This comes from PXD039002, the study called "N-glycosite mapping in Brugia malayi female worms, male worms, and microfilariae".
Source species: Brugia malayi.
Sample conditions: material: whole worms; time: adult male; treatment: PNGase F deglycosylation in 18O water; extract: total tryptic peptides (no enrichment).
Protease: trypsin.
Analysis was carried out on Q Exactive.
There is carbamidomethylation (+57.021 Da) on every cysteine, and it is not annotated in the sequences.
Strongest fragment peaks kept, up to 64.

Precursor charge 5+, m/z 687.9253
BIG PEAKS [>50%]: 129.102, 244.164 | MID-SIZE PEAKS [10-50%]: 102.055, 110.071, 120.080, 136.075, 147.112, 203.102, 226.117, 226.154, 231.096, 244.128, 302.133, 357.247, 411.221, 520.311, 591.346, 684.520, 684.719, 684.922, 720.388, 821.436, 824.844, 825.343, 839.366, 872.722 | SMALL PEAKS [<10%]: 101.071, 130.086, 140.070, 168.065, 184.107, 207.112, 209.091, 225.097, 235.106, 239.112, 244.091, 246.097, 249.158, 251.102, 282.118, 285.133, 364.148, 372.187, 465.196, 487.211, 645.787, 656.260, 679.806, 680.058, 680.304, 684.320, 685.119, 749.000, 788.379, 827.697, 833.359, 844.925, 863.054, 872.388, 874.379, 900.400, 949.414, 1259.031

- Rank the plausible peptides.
  DKQDYLQDHFENDVIGSHTSEGVTEAYIPK - almost certain

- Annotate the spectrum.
  y1 (147.112), y2 (244.164), y3 (357.247), y4 (520.311), y5 (591.346), y6 (720.388), y7 (821.436), y7²⁺ (411.221), y15²⁺ (788.379), y16²⁺ (844.925), b2 (244.128), b3 (372.187), b4 (487.211), b10²⁺ (645.787), b13²⁺ (824.844), b14²⁺ (874.379), b22³⁺ (839.366), b23³⁺ (872.388), y1-H2O (129.102), y1-NH3 (130.086), y2-H2O (226.154), b2-H2O (226.117), b4-H2O²⁺ (235.106), p-H2O⁵⁺ (684.320), p-NH3⁵⁺ (684.520), internal-TE-CO (203.102), internal-SH (225.097), internal-TE (231.096), internal-HT (239.112), internal-QD (244.091), internal-GSH (282.118), internal-HF (285.133), internal-TEA (302.133), internal-EAY (364.148), internal-TEAY (465.196), Q immonium (101.071), E immonium (102.055), H immonium (110.071), F immonium (120.080), Y immonium (136.075), p-NH3⁵⁺ iso1 (684.719), p-NH3⁵⁺ iso2 (684.922), p-NH3⁵⁺ iso3 (685.119), b13²⁺ iso1 (825.343), b23³⁺ iso1 (872.722)

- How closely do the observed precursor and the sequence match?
  With a calculated m/z of 687.9253, the error comes to 0.0 ppm.

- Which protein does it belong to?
  Oxidored_FMN domain-containing protein (Bm7866, A0A4E9ETA3), residues 789 to 818.